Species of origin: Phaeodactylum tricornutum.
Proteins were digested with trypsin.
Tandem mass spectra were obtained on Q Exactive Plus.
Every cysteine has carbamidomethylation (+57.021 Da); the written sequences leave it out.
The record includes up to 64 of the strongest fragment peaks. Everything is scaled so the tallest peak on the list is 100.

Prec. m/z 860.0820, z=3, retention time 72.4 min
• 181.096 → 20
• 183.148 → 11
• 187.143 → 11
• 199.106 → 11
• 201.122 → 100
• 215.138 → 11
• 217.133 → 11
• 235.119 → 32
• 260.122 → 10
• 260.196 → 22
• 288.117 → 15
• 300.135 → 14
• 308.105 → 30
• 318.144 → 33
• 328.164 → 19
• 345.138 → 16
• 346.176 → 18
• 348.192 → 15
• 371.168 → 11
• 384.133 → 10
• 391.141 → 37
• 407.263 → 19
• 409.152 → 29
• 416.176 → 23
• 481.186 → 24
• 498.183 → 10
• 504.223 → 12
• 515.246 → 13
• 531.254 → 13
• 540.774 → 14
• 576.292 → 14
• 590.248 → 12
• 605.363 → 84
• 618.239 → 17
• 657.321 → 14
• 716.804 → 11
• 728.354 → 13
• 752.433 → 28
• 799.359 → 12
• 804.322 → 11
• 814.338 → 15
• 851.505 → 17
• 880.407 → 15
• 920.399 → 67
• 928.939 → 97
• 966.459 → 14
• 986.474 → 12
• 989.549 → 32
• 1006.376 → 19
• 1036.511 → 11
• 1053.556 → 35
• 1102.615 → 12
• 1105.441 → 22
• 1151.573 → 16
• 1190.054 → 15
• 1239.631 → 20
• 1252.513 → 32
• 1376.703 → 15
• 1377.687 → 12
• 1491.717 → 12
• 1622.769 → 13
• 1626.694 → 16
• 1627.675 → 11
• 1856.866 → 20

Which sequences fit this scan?
TVFCTIPHMDHWSDVFPTFLK
Chance of being right: 99%

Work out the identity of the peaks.
201.122: b2; 928.939: y15 2+; 605.363: y5; 391.141: int(FCT-H2O); 1053.556: y9; 409.152: int(FCT); 752.433: y6; 481.186: int(PHMD); 260.196: y2; 1239.631: y10; 1856.866: y15; 407.263: y3; 328.164: int(FPT-H2O); 346.176: int(FPT); 851.505: y7; 618.239: int(PHMDH); 880.407: y14 2+; 348.192: b3; 1376.703: y11; 1622.769: y13; 1491.717: y12; 804.322: int(PHMDHW); 384.133: int(HMD)

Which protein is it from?
NAD(P)-binding domain-containing protein (PTTT1_LOCUS31397, A0A8J9SAC1), residues 108 to 128.